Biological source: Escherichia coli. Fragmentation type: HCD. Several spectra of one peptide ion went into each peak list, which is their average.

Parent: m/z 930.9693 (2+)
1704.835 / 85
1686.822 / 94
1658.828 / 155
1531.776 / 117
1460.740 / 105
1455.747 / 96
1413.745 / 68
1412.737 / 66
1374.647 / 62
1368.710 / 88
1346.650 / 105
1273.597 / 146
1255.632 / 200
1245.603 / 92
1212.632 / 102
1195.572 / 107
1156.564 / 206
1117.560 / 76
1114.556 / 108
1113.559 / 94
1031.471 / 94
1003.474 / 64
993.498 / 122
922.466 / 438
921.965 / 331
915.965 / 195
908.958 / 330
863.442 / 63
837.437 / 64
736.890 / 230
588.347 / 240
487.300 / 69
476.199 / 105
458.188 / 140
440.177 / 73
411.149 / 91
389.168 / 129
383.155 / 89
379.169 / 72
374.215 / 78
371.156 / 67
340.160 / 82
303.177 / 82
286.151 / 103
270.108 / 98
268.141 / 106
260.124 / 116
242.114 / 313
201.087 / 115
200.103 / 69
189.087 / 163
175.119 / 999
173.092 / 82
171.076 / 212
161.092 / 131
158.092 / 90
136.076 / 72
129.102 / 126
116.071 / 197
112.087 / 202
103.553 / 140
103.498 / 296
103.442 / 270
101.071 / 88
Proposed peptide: STAESIVYSALETLAQR plus a sodium ion in place of a proton (+21.982 Da), site not determined (prob. 0.99)
Ions assigned: 101.071 [imm(Q)], 112.087 [imm(R-NH3)], 136.076 [imm(Y)], 158.092 [y1-NH3], 161.092 [a2], 171.076 [b2-H2O], 173.092 [int TA], 175.119 [y1], 189.087 [b2], 200.103 [int AQ], 201.087 [int AE], 242.114 [b3-H2O], 260.124 [b3], 286.151 [y2-NH3], 303.177 [y2], 371.156 [b4-H2O], 374.215 [y3], 389.168 [b4], 458.188 [b5-H2O], 476.199 [b5], 487.300 [y4], 588.347 [y5], 736.890 [y13²⁺], 921.965 [prec-H2O²⁺], 922.466 [prec-H2O²⁺+i], 993.498 [y9-NH3], 1156.564 [y10-NH3], 1245.603 [a12], 1273.597 [b12], 1346.650 [a13], 1368.710 [y12-NH3], 1374.647 [b13], 1455.747 [y13-NH3], 1658.828 [a16], 1686.822 [b16]